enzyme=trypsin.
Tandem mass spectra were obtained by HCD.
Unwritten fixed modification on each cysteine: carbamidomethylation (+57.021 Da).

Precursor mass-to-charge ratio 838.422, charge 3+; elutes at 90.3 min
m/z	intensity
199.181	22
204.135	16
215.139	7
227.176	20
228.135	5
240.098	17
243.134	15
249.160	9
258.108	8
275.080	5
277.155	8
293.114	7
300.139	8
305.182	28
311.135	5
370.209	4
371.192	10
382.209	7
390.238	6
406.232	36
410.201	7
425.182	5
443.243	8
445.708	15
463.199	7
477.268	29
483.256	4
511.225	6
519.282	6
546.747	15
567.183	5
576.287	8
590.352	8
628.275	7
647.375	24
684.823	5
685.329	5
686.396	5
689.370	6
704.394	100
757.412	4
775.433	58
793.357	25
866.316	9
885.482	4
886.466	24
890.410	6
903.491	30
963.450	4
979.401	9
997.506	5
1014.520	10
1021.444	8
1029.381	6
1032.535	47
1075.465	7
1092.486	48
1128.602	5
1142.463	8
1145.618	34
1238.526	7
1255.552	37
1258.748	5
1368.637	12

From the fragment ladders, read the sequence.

Precursor m/z 838.422, charge 3+, neutral mass 2512.244 Da.

y series, read from the C-terminus, starting from water plus a proton (19.018):
y2 204.135: +185.117 = possibly G + K (order not shown)
y3 305.182: +101.047 = T
y4 406.232: +101.050 = T
y5 477.268: +71.036 = A
y6 590.352: +113.084 = L/I
y7 647.375: +57.023 = G
y8 704.394: +57.019 = G
y9 775.433: +71.039 = A
y10 903.491: +128.058 = Q
y11 1032.535: +129.044 = E
y12 1145.618: +113.083 = L/I
From the last y ion to the intact peptide (MH+): 1367.63 = unidentified residues

Start at 1.007 (a proton) and follow the b series from the N-terminus:
b2 227.176: +226.169 = possibly L/I + L/I
b3 390.238: +163.062 = Y
b4 519.282: +129.044 = E
b6 793.357: +274.075 = possibly C(+57.02) + N (order not shown)
b7 890.410: +97.053 = P
b8 1021.444: +131.034 = M
b9 1092.486: +71.042 = A
b10 1255.552: +163.066 = Y
b11 1368.637: +113.085 = L/I

Reading, N- to C-terminus: [gap 226.169]YE[gap 274.075]PMAYLLEQAGGLATT[gap 185.117] (unresolved stretches are given as masses). I and L are not distinguished.

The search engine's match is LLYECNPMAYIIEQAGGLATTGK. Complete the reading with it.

The gap of 226.169 is LL, calculated 226.168.
The gap of 274.075 is C(+57.02)N, calculated 274.074.
The gap of 185.117 is GK, calculated 185.116.
The peptide's calculated mass is 2512.234 Da.

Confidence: 0.99
Interpreted peaks: 204.135 y2+; 305.182 y3+; 406.232 y4+; 477.268 y5+; 590.352 y6+; 647.375 y7+; 704.394 y8+; 775.433 y9+; 903.491 y10+; 1032.535 y11+; 1145.618 y12+; 227.176 b2+; 390.238 b3+; 519.282 b4+; 793.357 b6+; 890.410 b7+; 1021.444 b8+; 1092.486 b9+; 1255.552 b10+; 1368.637 b11+; 885.482 y10-H2O+; 886.466 y10-NH3+; 443.243 y10-H2O++; 1014.520 y11-H2O+; 1128.602 y12-NH3+; 1075.465 b9-NH3+; 1238.526 b10-NH3+; 199.181 a2+; 215.139 int. IE-CO; 228.135 int. GGL; 240.098 int. EQ-H2O; 243.134 int. IE; 249.160 int. LY-CO; 258.108 int. EQ; 275.080 int. CN; 277.155 int. LY; 293.114 int. YE; 300.139 int. PMA; 371.192 int. IEQ; 463.199 int. PMAY; 576.287 int. PMAYI; 689.370 int. PMAYII